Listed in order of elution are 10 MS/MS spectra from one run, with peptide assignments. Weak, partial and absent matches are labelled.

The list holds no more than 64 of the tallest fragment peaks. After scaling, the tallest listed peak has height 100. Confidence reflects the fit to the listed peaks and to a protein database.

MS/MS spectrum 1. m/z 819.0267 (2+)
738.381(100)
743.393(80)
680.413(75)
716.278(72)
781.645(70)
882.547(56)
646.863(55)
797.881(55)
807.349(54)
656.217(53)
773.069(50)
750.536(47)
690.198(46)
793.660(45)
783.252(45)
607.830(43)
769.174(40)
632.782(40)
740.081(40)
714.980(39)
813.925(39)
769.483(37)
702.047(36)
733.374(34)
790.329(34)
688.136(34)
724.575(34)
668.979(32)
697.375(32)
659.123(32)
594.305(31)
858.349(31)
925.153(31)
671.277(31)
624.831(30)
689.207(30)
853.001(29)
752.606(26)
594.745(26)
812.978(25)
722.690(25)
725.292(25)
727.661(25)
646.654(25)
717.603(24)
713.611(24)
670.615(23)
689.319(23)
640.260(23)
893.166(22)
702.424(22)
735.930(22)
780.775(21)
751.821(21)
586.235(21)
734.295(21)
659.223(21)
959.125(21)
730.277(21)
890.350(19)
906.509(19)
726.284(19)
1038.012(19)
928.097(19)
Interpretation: no confident match
Measured neutral mass: 1636.039 Da

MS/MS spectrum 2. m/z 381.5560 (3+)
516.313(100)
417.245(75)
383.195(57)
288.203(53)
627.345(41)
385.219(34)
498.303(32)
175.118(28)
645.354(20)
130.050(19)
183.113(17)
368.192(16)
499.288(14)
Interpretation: KQQLEVELR - 0.98
Modifications: none
Backbone bonds with an ion: 6 of 8
Measured neutral mass: 1141.646 Da
Identified fragments: y1+ (175.118); y2+ (288.203); b3-NH3+ (368.192); b3+ (385.219); y3+ (417.245); b4+ (498.303); y4-NH3+ (499.288); y4+ (516.313); b5+ (627.345); y5+ (645.354)

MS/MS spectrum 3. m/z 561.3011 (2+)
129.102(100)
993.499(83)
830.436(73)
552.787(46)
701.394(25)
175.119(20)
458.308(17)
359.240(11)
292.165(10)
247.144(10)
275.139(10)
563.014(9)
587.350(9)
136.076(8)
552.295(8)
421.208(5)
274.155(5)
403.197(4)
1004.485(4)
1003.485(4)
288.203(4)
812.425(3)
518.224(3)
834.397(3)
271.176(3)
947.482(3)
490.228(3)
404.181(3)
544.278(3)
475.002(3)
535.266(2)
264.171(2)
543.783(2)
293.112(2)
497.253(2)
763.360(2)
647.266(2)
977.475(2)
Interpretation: KYEELK[Acetyl]NR - 0.80
Measured neutral mass: 1120.588 Da
Identified fragments: Imm-Y (136.076); y1+ (175.119); a2+ (264.171); b2-H2O+ (274.155); b2-NH3+ (275.139); b2+ (292.165); internal YE (293.112); b3-H2O+ (403.197); b3-NH3+ (404.181); b3+ (421.208); y7++ (497.253); precursor-H2O++ (552.295); precursor-NH3++ (552.787); y5+ (701.394); y6-H2O+ (812.425); y6+ (830.436); b7+ (947.482); y7+ (993.499)

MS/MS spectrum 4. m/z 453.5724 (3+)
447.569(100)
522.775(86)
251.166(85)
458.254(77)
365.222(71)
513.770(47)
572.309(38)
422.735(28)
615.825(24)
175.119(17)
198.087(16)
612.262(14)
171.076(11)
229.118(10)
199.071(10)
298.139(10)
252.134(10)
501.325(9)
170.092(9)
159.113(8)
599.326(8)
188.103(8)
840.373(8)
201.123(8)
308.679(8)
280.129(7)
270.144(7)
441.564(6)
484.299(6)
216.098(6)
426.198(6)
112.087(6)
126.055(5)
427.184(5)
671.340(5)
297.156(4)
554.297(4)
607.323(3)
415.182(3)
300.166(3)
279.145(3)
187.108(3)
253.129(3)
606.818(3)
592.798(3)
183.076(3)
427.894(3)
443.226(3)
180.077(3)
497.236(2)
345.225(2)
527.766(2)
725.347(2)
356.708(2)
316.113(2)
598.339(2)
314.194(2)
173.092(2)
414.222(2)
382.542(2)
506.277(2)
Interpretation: QSVEKDLAANQR - 0.75
Measured neutral mass: 1357.695 Da
Identified fragments: Imm-R-NH3 (112.087); internal SV-CO (159.113); y1+ (175.119); internal SV (187.108); a2+ (188.103); b2-H2O+ (198.087); b2-NH3+ (199.071); internal VE-CO (201.123); b2+ (216.098); internal VE (229.118); b3-H2O+ (297.156); b3-NH3+ (298.139); b4-H2O+ (426.198); b4-NH3+ (427.184); precursor-H2O+++ (447.569); y8++ (458.254); y9-H2O++ (513.770); y9++ (522.775); b5-H2O+ (554.297); b5+ (572.309); b11++ (592.798); y11-H2O++ (606.818); y11-H2O++ isotope (607.323); y11++ (615.825)

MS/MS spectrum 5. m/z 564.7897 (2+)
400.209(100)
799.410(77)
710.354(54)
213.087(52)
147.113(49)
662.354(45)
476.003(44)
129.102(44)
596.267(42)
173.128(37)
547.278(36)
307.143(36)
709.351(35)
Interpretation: [Acetyl]-STVHEILC[Carbamidomethyl]K - 0.98
Modifications: acetylation on the N-terminus and carbamidomethylation on C8
Backbone bonds with an ion: 6 of 8
Measured neutral mass: 1127.565 Da
Identified fragments: y1-H2O+ (129.102); y1+ (147.113); b2-H2O+ (213.087); y2+ (307.143); y6++ (400.209); b5+ (596.267); y5+ (662.354); b6+ (709.351); y6+ (799.410)

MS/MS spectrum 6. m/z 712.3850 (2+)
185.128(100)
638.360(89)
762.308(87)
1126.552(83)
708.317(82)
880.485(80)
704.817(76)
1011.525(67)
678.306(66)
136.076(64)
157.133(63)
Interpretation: LALDMEIATYRK - 0.90
Modifications: none
Backbone bonds with an ion: 5 of 11
Measured neutral mass: 1422.755 Da
Identified fragments: Imm-Y (136.076); a2+ (157.133); b2+ (185.128); y5+ (638.360); y7+ (880.485); y8+ (1011.525); y9+ (1126.552)

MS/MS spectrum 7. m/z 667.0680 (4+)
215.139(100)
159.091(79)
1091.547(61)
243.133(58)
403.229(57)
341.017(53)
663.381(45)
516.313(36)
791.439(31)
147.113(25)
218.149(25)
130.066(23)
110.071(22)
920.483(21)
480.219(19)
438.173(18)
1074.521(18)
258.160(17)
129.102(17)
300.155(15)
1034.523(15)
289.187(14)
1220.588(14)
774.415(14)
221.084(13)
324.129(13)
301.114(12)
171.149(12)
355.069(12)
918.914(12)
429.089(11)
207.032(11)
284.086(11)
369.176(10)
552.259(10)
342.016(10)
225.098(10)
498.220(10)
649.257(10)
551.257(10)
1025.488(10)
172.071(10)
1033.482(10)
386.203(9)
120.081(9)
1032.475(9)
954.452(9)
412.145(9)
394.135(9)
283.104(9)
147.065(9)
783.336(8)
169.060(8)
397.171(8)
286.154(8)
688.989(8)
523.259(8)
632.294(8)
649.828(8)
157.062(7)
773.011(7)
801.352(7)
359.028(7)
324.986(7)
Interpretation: not identified
Measured neutral mass: 2664.243 Da

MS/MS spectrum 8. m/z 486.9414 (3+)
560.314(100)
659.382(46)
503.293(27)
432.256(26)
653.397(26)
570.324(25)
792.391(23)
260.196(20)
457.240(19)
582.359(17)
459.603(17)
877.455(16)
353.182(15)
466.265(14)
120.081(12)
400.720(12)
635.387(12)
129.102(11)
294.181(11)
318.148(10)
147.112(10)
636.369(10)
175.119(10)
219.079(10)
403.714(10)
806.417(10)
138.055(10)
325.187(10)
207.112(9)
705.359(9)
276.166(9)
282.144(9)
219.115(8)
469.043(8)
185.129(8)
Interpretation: QGLALVAM[Oxidation]VGAGVTR - 0.99
Modifications: oxidation on M8
Backbone bonds with an ion: 8 of 14
Measured neutral mass: 1457.802 Da
Identified fragments: y1+ (175.119); internal LA (185.129); internal AM[Oxidation] (219.079); y2+ (276.166); b3-NH3+ (282.144); internal VAM[Oxidation] (318.148); b4-NH3+ (353.182); y8++ (403.714); y4+ (432.256); b5-NH3+ (466.265); y5+ (503.293); y6+ (560.314); b6+ (582.359); b7-H2O+ (635.387); b7-NH3+ (636.369); b7+ (653.397); y7+ (659.382); y8+ (806.417); y9+ (877.455)

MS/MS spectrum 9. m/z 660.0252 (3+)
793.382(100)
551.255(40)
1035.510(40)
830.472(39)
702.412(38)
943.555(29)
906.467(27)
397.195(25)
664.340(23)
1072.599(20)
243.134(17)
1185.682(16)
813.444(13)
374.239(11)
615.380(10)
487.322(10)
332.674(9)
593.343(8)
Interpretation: HTLESPQLENKLQALEK - 0.60
Measured neutral mass: 1977.054 Da
Identified fragments: internal LE (243.134); b7++ (397.195); y10++ (593.343); b7+ (793.382); b8+ (906.467); y8+ (943.555); b9+ (1035.510); y9+ (1072.599); y10+ (1185.682)

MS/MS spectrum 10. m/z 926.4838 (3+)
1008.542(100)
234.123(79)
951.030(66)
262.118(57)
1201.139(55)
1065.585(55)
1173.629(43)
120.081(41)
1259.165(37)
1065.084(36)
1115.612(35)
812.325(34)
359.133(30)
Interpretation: no reliable match
Measured neutral mass: 2776.430 Da

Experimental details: The sample: material: biological traces on historical clothing; extract: SDS-PAGE single band, trypsin digest. Protein cleavage by trypsin. Instrument | Orbitrap Astral.